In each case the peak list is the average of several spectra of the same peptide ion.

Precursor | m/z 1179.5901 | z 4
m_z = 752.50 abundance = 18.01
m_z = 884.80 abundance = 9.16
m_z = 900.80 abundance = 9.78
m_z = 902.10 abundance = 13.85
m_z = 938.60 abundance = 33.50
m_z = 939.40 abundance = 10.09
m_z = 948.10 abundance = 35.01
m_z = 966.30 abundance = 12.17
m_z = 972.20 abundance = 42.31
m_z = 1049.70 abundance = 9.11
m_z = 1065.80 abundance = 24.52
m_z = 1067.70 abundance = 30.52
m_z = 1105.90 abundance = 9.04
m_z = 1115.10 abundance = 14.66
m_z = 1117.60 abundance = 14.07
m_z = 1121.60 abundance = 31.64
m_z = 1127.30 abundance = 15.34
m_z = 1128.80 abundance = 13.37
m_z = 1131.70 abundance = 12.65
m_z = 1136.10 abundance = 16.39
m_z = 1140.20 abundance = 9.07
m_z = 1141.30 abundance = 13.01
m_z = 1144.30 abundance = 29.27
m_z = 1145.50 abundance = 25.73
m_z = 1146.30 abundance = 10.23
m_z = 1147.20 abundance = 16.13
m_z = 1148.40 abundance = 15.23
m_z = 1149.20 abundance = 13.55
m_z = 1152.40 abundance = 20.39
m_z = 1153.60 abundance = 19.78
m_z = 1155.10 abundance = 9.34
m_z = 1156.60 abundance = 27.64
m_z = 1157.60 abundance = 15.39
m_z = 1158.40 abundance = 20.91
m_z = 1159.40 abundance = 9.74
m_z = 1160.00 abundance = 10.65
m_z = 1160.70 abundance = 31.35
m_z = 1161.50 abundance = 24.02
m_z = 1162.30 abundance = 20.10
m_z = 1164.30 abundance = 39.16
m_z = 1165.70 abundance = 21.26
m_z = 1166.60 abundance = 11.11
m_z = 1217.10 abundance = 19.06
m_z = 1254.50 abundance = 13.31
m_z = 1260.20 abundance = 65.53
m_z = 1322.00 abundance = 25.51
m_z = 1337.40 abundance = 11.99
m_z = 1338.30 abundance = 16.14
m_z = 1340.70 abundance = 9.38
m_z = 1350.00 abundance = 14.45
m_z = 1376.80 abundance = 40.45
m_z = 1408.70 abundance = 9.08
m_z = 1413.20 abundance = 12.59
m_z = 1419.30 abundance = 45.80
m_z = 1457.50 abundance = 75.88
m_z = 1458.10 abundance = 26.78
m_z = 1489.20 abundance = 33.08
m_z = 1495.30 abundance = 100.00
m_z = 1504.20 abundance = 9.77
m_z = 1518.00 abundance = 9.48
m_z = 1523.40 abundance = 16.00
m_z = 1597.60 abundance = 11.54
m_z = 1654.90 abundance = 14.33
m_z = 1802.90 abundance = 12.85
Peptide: SKPPFPATSGAWGKPTC[Carbamidomethyl]VNNVETLC[Carbamidomethyl]NVPAILANGVEWYQNISK (good)
Formula: C211H324N56O63S2 | Matched intensity: 33% | Bond coverage: 9 of 42 | Protein match: NADH-quinone oxidoreductase subunit F (nuoF, P31979) | Protein's organism: Escherichia coli
Ions assigned:
y6: 752.50
y16++: 902.10
y7: 938.60
y7 13C: 939.40
b27+++: 972.20
b20++: 1049.70
b30+++: 1065.80
y8: 1067.70
b35+++: 1217.10
y22++ or b36+++: 1260.20
b38+++: 1376.80
y12: 1408.70
b39+++: 1419.30
b27++: 1457.50
y16: 1802.90

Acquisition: Organism: Escherichia coli. The peptide ions were fragmented by CID. MS2 resolution: low (0.5 m/z tolerance).